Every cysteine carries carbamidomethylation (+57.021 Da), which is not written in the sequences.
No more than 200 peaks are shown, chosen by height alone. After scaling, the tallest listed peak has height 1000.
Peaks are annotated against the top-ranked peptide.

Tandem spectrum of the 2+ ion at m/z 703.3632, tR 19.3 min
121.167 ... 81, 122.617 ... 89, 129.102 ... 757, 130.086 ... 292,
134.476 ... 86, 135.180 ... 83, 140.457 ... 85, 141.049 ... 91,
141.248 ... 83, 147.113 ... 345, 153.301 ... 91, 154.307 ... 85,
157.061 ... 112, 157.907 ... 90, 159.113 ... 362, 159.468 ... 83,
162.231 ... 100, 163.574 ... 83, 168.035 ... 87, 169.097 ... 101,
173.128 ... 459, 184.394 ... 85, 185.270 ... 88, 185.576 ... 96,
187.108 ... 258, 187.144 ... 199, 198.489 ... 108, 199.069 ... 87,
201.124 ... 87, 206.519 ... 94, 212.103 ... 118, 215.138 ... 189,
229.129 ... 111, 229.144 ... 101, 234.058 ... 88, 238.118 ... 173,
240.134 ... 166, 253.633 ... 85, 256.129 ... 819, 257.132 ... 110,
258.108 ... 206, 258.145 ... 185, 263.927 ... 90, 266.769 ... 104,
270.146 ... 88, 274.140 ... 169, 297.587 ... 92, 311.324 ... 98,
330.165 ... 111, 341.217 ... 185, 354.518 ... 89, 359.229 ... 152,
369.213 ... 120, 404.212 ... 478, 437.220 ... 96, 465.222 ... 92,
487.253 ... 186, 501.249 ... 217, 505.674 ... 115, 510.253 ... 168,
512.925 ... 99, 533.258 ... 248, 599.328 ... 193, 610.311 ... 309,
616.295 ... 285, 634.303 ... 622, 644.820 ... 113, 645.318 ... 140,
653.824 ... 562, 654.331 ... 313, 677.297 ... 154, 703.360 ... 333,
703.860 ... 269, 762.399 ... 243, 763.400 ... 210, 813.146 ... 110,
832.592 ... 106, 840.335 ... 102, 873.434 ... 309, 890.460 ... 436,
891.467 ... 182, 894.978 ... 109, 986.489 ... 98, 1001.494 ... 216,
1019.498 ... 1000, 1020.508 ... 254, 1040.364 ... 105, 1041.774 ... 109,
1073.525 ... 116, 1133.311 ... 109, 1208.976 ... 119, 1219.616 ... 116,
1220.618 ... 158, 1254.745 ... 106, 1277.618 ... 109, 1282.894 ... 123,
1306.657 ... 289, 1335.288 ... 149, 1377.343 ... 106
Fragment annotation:
1019.498 y9
256.129 b3-H2O
129.102 y1-H2O
634.303 y6
653.824 y12(2+)
404.212 y4
173.128 int. SI-CO
890.460 y8
159.113 a2
147.113 y1
703.360 precursor(2+)
654.331 y12(2+) M+1
873.434 y8-NH3
610.311 y11(2+)
130.086 y1-NH3
1306.657 y12
616.295 y6-H2O
703.860 precursor(2+) M+1
187.108 b2
1020.508 y9 M+1
533.258 y5
762.399 y7
501.249 y9-H2O(2+)
1001.494 y9-H2O
763.400 y7 M+1
258.108 int. EQ
487.253 int. EQKT
258.145 y2-H2O
891.467 y8 M+1
274.140 b3
510.253 y9(2+)
1220.618 y11 M+1
645.318 y12-NH3(2+)
369.213 b4-H2O
1219.616 y11
644.820 y12-H2O(2+)
330.165 y3-NH3
257.132 b3-H2O M+1
169.097 b2-H2O
437.220 y8-NH3(2+)
201.124 int. SI
Best hit: VSSIEQKTEGAEK (almost certain, 99%)
PTMs: none; Chemical formula: C58H100N16O24; Theoretical neutral mass: 1404.7096 Da; Mass error: +1.6 ppm; Matched intensity: 66%; Bonds covered: 10 of 12; Protein: 14-3-3 protein zeta/delta (YWHAZ, P63104); Residues whose order the peaks leave open: G10-E12

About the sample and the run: Taxonomy: Homo sapiens. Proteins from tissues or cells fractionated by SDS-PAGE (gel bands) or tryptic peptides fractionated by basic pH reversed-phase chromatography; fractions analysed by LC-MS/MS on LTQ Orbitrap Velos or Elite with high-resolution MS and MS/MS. Fragmentation was carried out by HCD.